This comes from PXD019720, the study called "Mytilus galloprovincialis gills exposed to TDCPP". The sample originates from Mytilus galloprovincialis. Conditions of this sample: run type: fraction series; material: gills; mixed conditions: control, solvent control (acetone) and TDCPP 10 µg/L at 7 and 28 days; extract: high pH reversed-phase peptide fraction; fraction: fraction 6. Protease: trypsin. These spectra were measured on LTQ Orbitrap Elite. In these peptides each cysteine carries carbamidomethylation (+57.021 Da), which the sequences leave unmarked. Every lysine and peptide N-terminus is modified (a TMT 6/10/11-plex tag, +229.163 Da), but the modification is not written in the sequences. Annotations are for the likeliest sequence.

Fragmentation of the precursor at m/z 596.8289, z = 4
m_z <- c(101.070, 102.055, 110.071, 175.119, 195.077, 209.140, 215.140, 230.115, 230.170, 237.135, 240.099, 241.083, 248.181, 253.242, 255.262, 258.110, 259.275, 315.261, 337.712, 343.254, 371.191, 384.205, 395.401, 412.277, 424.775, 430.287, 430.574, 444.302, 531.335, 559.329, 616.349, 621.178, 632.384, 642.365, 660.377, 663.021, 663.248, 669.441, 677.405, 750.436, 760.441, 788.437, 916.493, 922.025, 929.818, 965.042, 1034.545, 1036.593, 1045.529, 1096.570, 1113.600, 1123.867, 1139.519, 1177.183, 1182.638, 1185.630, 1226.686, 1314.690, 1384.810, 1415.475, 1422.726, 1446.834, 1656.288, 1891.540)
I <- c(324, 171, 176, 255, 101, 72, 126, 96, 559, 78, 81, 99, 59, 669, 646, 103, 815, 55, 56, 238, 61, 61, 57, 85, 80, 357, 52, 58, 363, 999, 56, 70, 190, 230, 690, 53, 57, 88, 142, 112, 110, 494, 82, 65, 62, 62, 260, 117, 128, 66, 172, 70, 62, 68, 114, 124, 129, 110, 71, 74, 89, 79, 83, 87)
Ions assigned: b3 = 559.329, b4 = 660.377, whole tag = 230.170, b5 = 788.437, a3 = 531.335, b2 = 430.287, Q immonium = 101.070, y1 = 175.119, b1 = 343.254, b4-H2O = 642.365, a4 = 632.384, H immonium = 110.071, y7 = 1113.600, E immonium = 102.055, y8 = 1226.686, b7 = 1045.529, a5 = 760.441, int(QE) = 258.110, int(TQ) = 230.115, y3 = 669.441, b2-H2O = 412.277, b6 = 916.493, int(QE-H2O) = 240.099, y7-NH3 = 1096.570, int(QEL) = 371.191, a1 = 315.261
Likeliest peptide: LSETQQELLNSQDKHR [0.99]
Modified residues: only the fixed ones
Precursor error: +0.2 ppm
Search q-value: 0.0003
Protein match: Golgin subfamily B member 1 (MGAL_10B045670, A0A8B6HSS0)
Protein positions: 1933-1948